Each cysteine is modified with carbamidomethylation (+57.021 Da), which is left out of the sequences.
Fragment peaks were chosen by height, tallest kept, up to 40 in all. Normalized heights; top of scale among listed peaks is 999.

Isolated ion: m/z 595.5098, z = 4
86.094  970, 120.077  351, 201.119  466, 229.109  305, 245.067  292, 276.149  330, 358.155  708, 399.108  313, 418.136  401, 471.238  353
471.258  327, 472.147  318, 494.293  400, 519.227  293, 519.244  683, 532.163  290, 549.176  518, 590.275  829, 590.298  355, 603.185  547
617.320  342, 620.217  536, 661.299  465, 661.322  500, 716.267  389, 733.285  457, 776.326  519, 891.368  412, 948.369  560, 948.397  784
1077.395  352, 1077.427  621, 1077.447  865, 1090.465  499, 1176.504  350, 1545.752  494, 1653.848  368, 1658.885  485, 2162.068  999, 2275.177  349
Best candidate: MDGNMAILEDIVEGN(deam)DAANEEK
P(correct): 0.95
Chemical formula: C96H155N25O41S2; Calculated mass: 2378.0254 Da; Precursor mass error: -6.4 ppm; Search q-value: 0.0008; Protein's organism: Helicobacter pylori; Residues whose order the peaks leave open: M1-N4, I7-D10, N15-D16, N19-K22
Fragment matches:
86.094  970 <L/I immonium>, 120.077  351 <?>, 201.119  466 <?>, 229.109  305 <?>, 245.067  292 <?>, 276.149  330 <?>, 358.155  708 <?>, 399.108  313 <?>, 418.136  401 <b4>, 471.238  353 <?>
471.258  327 <?>, 472.147  318 <?>, 494.293  400 <?>, 519.227  293 <?>, 519.244  683 <y4>, 532.163  290 <b5-NH3>, 549.176  518 <b5>, 590.275  829 <y5>, 590.298  355 <?>, 603.185  547 <b6-NH3>
617.320  342 <?>, 620.217  536 <b6>, 661.299  465 <?>, 661.322  500 <y6>, 716.267  389 <b7-NH3>, 733.285  457 <?>, 776.326  519 <?>, 891.368  412 <y8>, 948.369  560 <?>, 948.397  784 <y9>
1077.395  352 <?>, 1077.427  621 <y10>, 1077.447  865 <?>, 1090.465  499 <b10>, 1176.504  350 <y11>, 1545.752  494 <?>, 1653.848  368 <?>, 1658.885  485 <?>, 2162.068  999 <?>, 2275.177  349 <?>

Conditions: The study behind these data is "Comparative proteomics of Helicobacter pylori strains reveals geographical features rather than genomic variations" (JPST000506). Sample conditions: organism: Helicobacter pylori. The proteins underwent trypsin digestion.